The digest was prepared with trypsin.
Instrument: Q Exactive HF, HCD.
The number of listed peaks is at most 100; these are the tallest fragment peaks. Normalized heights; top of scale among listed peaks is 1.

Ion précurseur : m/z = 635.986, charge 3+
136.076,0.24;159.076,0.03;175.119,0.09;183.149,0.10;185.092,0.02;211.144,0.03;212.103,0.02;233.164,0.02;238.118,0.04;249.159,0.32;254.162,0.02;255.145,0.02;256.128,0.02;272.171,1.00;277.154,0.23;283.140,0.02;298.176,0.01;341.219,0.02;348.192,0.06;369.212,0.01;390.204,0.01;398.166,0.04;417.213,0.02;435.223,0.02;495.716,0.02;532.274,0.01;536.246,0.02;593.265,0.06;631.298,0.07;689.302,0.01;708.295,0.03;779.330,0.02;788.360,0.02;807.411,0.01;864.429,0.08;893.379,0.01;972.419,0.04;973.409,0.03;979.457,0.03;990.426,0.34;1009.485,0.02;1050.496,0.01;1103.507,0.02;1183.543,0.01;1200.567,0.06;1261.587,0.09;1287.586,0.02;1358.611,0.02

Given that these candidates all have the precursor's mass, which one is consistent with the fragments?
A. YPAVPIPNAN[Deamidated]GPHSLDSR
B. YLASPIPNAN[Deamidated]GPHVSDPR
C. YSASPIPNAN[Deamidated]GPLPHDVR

The answer is B, YLASPIPNAN[Deamidated]GPHVSDPR. Matches among the b and y ions: 1 for A, 12 for B and 1 for C.

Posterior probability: 0.99
Explained peaks:
- immonium Y, 136.076
- int AS, 159.076
- y1, 175.119
- int PI-28, 183.149
- int SP, 185.092
- int PI, 211.144
- int PN, 212.103
- int ASP-18, 238.118
- a2, 249.159
- y2-18, 254.162
- y2-17, 255.145
- int ASP, 256.128
- y2, 272.171
- b2, 277.154
- int PNA, 283.140
- int SPI, 298.176
- b3, 348.192
- int LASP, 369.212
- int PNAN[Deamidated], 398.166
- b4-18, 417.213
- b4, 435.223
- b5, 532.274
- int PHVSD, 536.246
- y12^2+, 631.298
- y7, 807.411
- y8, 864.429
- y9, 979.457
- y10, 1050.496
- y12, 1261.587